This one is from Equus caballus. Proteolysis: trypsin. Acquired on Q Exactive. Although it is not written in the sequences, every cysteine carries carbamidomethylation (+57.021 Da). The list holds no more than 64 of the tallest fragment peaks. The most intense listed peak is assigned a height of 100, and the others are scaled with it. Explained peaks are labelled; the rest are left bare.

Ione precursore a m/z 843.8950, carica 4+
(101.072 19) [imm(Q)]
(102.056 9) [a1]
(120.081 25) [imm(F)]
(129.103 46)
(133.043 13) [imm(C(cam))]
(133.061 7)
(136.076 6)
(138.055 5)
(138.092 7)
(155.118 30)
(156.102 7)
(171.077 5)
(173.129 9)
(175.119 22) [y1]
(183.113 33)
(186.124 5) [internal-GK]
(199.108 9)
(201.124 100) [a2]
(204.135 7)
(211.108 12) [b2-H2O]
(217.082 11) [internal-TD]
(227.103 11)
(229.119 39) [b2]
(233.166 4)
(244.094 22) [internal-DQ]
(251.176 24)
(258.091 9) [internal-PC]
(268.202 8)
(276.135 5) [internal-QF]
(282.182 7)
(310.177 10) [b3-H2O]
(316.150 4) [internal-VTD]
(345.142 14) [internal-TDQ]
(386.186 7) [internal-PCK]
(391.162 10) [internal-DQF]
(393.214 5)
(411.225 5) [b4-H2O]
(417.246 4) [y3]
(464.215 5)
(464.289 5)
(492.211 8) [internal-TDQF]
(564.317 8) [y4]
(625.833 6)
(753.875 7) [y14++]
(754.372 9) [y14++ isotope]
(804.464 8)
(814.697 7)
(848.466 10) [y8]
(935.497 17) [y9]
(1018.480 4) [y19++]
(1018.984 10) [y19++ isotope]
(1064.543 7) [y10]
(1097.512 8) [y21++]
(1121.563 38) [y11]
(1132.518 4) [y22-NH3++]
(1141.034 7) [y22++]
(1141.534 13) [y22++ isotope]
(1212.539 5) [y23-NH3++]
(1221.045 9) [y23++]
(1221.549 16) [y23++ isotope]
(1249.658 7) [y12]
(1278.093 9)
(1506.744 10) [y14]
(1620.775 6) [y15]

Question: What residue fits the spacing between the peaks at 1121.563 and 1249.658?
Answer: The gap equals 128.095 and corresponds to lysine (K), which has a residue mass of 128.095.

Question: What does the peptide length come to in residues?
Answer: Peptide length = 31 residues.

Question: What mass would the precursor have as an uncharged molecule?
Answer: Multiplying (m/z − 1.00728) by 4 gives a neutral mass of 3371.551 Da.

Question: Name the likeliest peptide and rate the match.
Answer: EVVTDQFLCSGTGKDDNPCKGESGGAVFLER
Confidence in the match: 0.99
Alternative assignments: none close